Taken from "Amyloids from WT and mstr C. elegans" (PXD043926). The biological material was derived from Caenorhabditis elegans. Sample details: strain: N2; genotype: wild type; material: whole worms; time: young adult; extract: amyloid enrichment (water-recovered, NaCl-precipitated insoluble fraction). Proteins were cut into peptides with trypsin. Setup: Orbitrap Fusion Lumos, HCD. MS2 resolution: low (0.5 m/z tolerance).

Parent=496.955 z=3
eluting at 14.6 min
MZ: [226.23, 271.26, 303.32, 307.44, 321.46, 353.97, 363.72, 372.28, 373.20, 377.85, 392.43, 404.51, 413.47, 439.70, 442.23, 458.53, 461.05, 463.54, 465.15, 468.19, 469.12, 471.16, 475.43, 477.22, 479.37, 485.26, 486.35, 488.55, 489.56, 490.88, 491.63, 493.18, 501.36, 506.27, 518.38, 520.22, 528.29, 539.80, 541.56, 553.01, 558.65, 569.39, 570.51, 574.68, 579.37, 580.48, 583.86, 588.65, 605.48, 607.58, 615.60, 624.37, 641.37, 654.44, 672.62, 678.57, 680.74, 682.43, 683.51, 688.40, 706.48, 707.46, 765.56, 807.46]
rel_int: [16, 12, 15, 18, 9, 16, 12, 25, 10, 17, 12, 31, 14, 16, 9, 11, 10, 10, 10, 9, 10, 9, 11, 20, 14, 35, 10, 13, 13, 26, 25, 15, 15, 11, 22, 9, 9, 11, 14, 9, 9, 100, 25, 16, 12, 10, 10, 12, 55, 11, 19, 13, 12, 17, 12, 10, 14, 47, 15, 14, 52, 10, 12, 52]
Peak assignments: y2 at 303.32, y6(2+) at 353.97, b7(2+) at 392.43, y7(2+) at 404.51, y8(2+) at 461.05, y4-17 at 501.36, y4 at 518.38, y10(2+) at 553.01, b5 at 569.39, b5 13C at 570.51, y5 at 605.48, b6 at 682.43, b6 13C at 683.51, y12(2+) or y6-18 at 688.40, y6 at 706.48, y6 13C at 707.46, y7 at 807.46
Proposed peptide: LRDIAITTSNTKR
Confidence: 99%
Modified residues: none | Molecular formula: C62H113N21O21 | Calculated monoisotopic mass: 1487.8420 Da | Bonds covered: 7 of 12 | Protein: ATPase family AAA domain-containing protein 3 (atad-3, Q20748) | Protein positions: 325-337 | Observed mass: 1487.843 Da